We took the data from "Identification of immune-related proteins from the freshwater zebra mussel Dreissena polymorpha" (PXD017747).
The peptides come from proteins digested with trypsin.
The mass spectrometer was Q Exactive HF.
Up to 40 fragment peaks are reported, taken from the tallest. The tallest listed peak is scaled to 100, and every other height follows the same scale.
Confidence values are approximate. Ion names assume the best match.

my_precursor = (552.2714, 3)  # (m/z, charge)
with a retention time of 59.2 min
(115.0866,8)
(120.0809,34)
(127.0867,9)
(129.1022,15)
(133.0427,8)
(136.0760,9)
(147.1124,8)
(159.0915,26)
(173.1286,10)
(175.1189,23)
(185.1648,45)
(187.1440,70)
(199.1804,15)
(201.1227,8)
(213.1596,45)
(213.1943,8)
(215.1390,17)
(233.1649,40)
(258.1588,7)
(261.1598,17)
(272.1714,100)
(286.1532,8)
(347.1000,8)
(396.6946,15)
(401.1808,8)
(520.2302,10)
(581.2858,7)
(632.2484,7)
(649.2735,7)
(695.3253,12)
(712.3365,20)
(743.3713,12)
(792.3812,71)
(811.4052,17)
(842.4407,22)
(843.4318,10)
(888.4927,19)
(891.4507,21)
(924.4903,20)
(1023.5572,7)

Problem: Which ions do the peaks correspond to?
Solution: y1-H2O at 129.10 | C(cam) immonium at 133.04 | y1 at 147.11 | W immonium at 159.09 | b3 at 347.10 | int(DVW) at 401.18 | b5 at 632.25 | y6 at 712.34 | y13^2+ at 792.38 | y7 at 811.41 | y8 at 924.49 | y9 at 1023.56

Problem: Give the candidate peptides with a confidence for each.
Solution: AC[Carbamidomethyl]DVWVLVDQQGHK, 0.99

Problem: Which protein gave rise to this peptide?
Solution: Counting factor associated protein D (DPMN_137614, A0A9D4JHU1), residues 145 to 158.

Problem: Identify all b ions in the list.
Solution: b3 and b5.

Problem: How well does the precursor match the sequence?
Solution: By calculation the m/z is 552.2717, which means an error of -0.6 ppm.

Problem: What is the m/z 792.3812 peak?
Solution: Peak at m/z 792.3812, assigned y13^2+: the last 13 residues (CDVWVLVDQQGHK), charge 2+.